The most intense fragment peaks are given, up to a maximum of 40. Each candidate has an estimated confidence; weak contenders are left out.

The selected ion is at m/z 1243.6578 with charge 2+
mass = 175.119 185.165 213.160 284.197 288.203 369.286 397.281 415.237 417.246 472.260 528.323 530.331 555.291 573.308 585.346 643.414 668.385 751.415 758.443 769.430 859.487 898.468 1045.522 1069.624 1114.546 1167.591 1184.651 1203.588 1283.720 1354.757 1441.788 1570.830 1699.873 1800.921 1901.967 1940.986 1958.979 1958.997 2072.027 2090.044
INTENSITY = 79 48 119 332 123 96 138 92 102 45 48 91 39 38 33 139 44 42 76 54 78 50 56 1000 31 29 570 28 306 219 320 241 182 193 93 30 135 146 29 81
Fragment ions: y(1) = 175.12, y(2) = 288.20, y(3) = 417.25, y(4) = 530.33, y(5) = 643.41, y(6) = 758.44, y(7) = 859.49, y(9) = 1069.62, y(10) = 1184.65, y(11) = 1283.72, y(12) = 1354.76, y(13) = 1441.79, y(14) = 1570.83, y(15) = 1699.87, y(16) = 1800.92, y(17) = 1901.97, y(18) = 1959.00, y(19) = 2090.04, b(2) = 213.16, b(3) = 284.20, b(4) = 397.28, b(5) = 528.32, b(6) = 585.35, b(10) = 1045.52, b(12) = 1203.59, y(18)-H2O = 1940.99, y(19)-H2O = 2072.03, b(7)-H2O = 668.39, b(8)-H2O = 769.43, b(9)-H2O = 898.47, b(11)-H2O = 1114.55, a(2) = 185.17, a(4) = 369.29
Proposed sequence: VIAIMGTTEESAVDPLTDILELR
Probability: 99%
Mods: none
Elemental formula: C108H184N26O38S
Intensity explained: 93%
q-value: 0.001
Observed mass: 2485.301 Da
Specificity: one end was not made by the enzyme

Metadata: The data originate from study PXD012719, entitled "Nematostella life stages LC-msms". Sample source (organism): Nematostella vectensis. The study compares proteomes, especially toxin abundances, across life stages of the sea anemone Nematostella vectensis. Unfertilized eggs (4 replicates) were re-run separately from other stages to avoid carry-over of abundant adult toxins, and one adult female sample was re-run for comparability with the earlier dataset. Proteolytic enzyme: trypsin. Acquisition was done on Q Exactive. Multiply charged fragments may be listed at their singly charged m/z, since the data were charge-deconvoluted.